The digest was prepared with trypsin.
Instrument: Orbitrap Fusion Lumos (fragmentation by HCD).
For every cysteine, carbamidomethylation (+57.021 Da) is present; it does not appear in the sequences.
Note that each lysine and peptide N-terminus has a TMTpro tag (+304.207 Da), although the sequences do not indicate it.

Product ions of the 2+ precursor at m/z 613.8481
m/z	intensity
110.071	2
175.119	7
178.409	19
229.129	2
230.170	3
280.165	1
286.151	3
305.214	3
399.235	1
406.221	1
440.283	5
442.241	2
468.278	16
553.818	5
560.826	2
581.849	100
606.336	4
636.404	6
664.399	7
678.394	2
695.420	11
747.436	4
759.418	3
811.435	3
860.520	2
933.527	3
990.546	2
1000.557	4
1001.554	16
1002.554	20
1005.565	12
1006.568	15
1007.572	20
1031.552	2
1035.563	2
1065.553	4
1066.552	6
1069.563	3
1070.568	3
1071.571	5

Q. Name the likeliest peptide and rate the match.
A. YPVM(ox)IQR
Probability: 0.99
Alternative assignments: none in contention

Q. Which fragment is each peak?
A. precursor-64^2+ 581.849 | b1 468.278 | y6-64 695.420 | y1 175.119 | b3 664.399 | a3 636.404 | a1 440.283 | b4-64 747.436 | y6 759.418 | b4 811.435 | tag ion 305.214 | y2-17 286.151 | b5-64 860.520 | y3-17 399.235

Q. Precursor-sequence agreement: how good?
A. The mass error is +0.2 ppm, as the calculated m/z is 613.8480.

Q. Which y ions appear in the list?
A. y1 and y6.

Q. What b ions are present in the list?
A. b1, b3 and b4.

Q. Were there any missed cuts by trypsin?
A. Missed cleavages: none.